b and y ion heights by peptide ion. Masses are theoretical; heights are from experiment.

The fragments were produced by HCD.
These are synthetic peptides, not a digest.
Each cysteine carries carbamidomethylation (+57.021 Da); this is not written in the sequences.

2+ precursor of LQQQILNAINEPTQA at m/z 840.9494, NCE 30
Peak: 416.2140 / 999 "y4"
Peak: 218.1135 / 260 "y2"
Peak: 611.3511 / 260 "b5"
Peak: 498.2671 / 210 "b4"
Peak: 370.2085 / 180 "b3"
Peak: 909.5153 / 170 "b8"
Peak: 242.1499 / 150 "b2"
Peak: 319.1612 / 120 "y3"
Peak: 659.2995 / 90 "y6"
Peak: 724.4352 / 90 "b6"
Peak: 545.2566 / 80 "y5"
Peak: 1265.6848 / 80 "b11"
Peak: 772.3835 / 50 "y7"
Peak: 838.4781 / 50 "b7"
Peak: 1022.5993 / 50 "b9"
Peak: 843.4207 / 30 "y8"
Peak: 957.4636 / 20 "y9"
Peak: 1136.6422 / 20 "b10"
Peak: 1070.5476 / 10 "y10"

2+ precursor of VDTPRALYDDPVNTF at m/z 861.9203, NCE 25
Peak: 779.3808 / 999 "b14++"
Peak: 1342.6637 / 999 "b12"
Peak: 1146.5426 / 959 "b10"
Peak: 267.1339 / 559 "y2"
Peak: 622.3013 / 559 "b11++"
Peak: 577.2980 / 420 "y5"
Peak: 381.1768 / 410 "y3"
Peak: 728.8570 / 350 "b13++"
Peak: 753.4254 / 260 "b7"
Peak: 1031.5156 / 260 "b9"
Peak: 1456.7067 / 260 "b13"
Peak: 671.8355 / 200 "b12++"
Peak: 916.4887 / 190 "b8"
Peak: 573.7749 / 120 "b10++"
Peak: 166.0863 / 90 "y1"
Peak: 215.1026 / 80 "b2"
Peak: 640.3413 / 70 "b6"
Peak: 692.3250 / 70 "y6"
Peak: 704.3488 / 70 "y12++"
Peak: 1243.5953 / 70 "b11"
Peak: 316.1503 / 60 "b3"
Peak: 569.3042 / 50 "b5"
Peak: 970.4153 / 50 "y8"
Peak: 754.8726 / 40 "y13++"
Peak: 1407.6903 / 30 "y12"
Peak: 807.3519 / 20 "y7"
Peak: 480.2453 / 10 "y4"
Peak: 1083.4993 / 10 "y9"

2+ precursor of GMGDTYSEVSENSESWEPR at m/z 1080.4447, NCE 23
Peak: 1220.5178 / 999 "y10"
Peak: 272.1717 / 777 "y2"
Peak: 401.2143 / 555 "y3"
Peak: 940.3717 / 444 "b9"
Peak: 674.3256 / 333 "y5"
Peak: 1004.4432 / 333 "y8"
Peak: 1319.5862 / 333 "y11"
Peak: 625.2286 / 222 "b6"
Peak: 841.3033 / 222 "b8"
Peak: 890.4003 / 222 "y7"
Peak: 1133.4858 / 222 "y9"
Peak: 1535.6609 / 222 "y13"
Peak: 587.2936 / 111 "y4"
Peak: 986.4138 / 111 "y17++"
Peak: 1448.6288 / 111 "y12"

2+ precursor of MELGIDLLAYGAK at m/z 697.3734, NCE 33
Peak: 261.0904 / 999 "b2"
Peak: 1020.5724 / 529 "y10"
Peak: 850.4669 / 480 "y8"
Peak: 1133.6565 / 350 "y11"
Peak: 509.2718 / 300 "y5"
Peak: 438.2347 / 280 "y4"
Peak: 275.1714 / 190 "y3"
Peak: 622.3559 / 170 "y6"
Peak: 735.4399 / 160 "y7"
Peak: 431.1959 / 120 "b4"
Peak: 374.1744 / 110 "b3"
Peak: 963.5510 / 110 "y9"
Peak: 147.1128 / 60 "y1"
Peak: 1262.6991 / 50 "y12"
Peak: 218.1499 / 30 "y2"
Peak: 544.2800 / 20 "b5"
Peak: 567.3319 / 20 "y11++"
Peak: 659.3069 / 10 "b6"
Peak: 772.3909 / 10 "b7"

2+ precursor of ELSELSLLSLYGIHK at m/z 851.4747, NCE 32
Peak: 1130.6569 / 999 "y10"
Peak: 817.4567 / 959 "y7"
Peak: 930.5407 / 829 "y8"
Peak: 284.1717 / 809 "y2"
Peak: 330.1660 / 569 "b3"
Peak: 243.1339 / 490 "b2"
Peak: 454.2773 / 470 "y4"
Peak: 617.3406 / 450 "y5"
Peak: 1043.6248 / 430 "y9"
Peak: 459.2086 / 340 "b4"
Peak: 730.4246 / 340 "y6"
Peak: 1243.7408 / 320 "y11"
Peak: 1459.8156 / 180 "y13"
Peak: 147.1128 / 130 "y1"
Peak: 397.2558 / 110 "y3"
Peak: 572.2926 / 110 "b5"
Peak: 659.3246 / 90 "b6"
Peak: 1372.7834 / 70 "y12"
Peak: 622.3741 / 60 "y11++"
Peak: 772.4087 / 60 "b7"
Peak: 565.8320 / 30 "y10++"
Peak: 885.4928 / 20 "b8"
Peak: 686.8954 / 10 "y12++"

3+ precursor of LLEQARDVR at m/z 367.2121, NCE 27
Peak: 274.1874 / 999 "y2"
Peak: 493.7725 / 879 "y8++"
Peak: 437.2305 / 839 "y7++"
Peak: 372.7092 / 100 "y6++"
Peak: 175.1190 / 70 "y1"
Peak: 227.1754 / 50 "b2"
Peak: 389.2143 / 20 "y3"
Peak: 308.6799 / 10 "y5++"

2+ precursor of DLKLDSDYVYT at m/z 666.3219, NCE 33
Peak: 283.1288 / 999 "y2"
Peak: 950.4465 / 500 "b8"
Peak: 787.3832 / 480 "b7"
Peak: 1049.5150 / 320 "b9"
Peak: 120.0655 / 240 "y1"
Peak: 470.2973 / 170 "b4"
Peak: 585.3243 / 160 "b5"
Peak: 357.2133 / 120 "b3"
Peak: 672.3563 / 60 "b6"
Peak: 229.1183 / 50 "b2"
Peak: 394.1953 / 20 "b7++"
Peak: 1212.5782 / 20 "b10"
Peak: 475.7269 / 10 "b8++"